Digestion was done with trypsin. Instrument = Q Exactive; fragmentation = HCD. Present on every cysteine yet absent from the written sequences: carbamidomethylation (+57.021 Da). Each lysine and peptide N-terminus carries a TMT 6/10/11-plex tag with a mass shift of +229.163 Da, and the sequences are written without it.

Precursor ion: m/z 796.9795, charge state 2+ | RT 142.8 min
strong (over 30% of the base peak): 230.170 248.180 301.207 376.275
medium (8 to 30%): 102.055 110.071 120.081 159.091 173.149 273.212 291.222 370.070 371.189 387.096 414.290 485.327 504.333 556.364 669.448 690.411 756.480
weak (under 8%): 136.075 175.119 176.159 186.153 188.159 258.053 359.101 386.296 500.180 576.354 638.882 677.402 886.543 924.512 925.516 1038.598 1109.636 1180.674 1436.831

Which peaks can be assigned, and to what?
{"376.275": "y(1) +K", "504.333": "y(2) +Q", "690.411": "y(3) +W", "924.512": "y(5) +SF", "301.207": "b(1) +A", "414.290": "b(2) +I", "485.327": "b(3) +A", "556.364": "b(4) +A", "669.448": "b(5) +L", "756.480": "b(6) +S", "273.212": "a(1)", "386.296": "a(2)", "120.081": "immonium F", "159.091": "immonium W", "230.170": "cleaved tag"}

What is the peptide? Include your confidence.
AIAALSFWQK (confident)

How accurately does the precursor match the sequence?
Taking 796.9819 as the calculated m/z, the error equals -3.0 ppm.

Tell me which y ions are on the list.
y1, y2, y3 and y5.

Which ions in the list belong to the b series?
b1, b2, b3, b4, b5 and b6.